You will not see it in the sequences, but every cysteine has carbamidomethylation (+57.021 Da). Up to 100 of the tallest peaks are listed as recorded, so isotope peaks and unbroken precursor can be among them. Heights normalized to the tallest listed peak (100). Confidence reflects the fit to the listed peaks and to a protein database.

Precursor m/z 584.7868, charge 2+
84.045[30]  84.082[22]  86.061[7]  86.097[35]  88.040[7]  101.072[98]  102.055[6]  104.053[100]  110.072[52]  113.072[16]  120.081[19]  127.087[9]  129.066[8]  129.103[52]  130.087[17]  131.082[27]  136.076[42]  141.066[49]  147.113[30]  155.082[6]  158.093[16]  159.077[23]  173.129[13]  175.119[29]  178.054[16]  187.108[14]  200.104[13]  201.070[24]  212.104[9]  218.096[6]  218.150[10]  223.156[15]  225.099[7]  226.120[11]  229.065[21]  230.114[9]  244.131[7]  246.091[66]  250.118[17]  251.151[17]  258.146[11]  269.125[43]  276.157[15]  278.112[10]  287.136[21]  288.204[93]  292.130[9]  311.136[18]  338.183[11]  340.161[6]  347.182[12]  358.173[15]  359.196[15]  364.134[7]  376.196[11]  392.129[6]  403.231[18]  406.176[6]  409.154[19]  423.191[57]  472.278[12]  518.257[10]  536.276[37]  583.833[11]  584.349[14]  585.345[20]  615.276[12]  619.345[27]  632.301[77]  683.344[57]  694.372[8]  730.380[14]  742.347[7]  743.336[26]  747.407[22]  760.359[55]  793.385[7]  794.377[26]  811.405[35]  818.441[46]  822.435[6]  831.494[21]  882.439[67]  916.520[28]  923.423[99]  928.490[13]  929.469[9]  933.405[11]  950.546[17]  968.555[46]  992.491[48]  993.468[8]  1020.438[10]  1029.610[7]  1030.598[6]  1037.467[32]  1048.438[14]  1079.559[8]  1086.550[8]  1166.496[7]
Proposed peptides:
  GTQAQFIM(+15.99)EK: very strong, 99%
Modifications: oxidation on M8
Precursor mass error: -0.3 ppm
Explained intensity: 45%
Bond coverage: 8 of 9
From protein: Adenylate kinase (adk, A0A7H8UJV8)
Measured neutral mass: 1167.559 Da
Peak labels: 147.11 -> y1, 276.16 -> y2, 423.19 -> y3, 536.28 -> y4, 683.34 -> y5, 811.41 -> y6, 882.44 -> y7, 159.08 -> b2, 287.14 -> b3, 358.17 -> b4, 129.10 -> y1-H2O, 130.09 -> y1-NH3, 258.15 -> y2-H2O, 359.20 -> y3-CH4SO, 472.28 -> y4-CH4SO, 619.35 -> y5-CH4SO, 747.41 -> y6-CH4SO, 794.38 -> y6-NH3, 818.44 -> y7-CH4SO, 992.49 -> y8-H2O, 993.47 -> y8-NH3, 141.07 -> b2-H2O, 269.13 -> b3-H2O, 340.16 -> b4-H2O, 131.08 -> a2, 84.05 -> Imm-E-H2O, 84.08 -> Imm-K-NH3, 86.10 -> Imm-L/I, 101.07 -> Imm-Q, 102.06 -> Imm-E, 104.05 -> Imm-M, 120.08 -> Imm-F

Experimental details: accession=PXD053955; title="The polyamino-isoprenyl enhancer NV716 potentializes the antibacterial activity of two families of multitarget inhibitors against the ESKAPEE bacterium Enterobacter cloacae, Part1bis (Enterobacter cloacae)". Sampled organism(s): Enterobacter cloacae. Sample conditions: strain: ATCC 23355; material: cell lysate; extract: streptavidin enrichment of click-labelled proteins. The enzyme used for digestion was trypsin. Measured on Q Exactive Plus. Charge deconvolution was applied to those fragments whose charge was readable.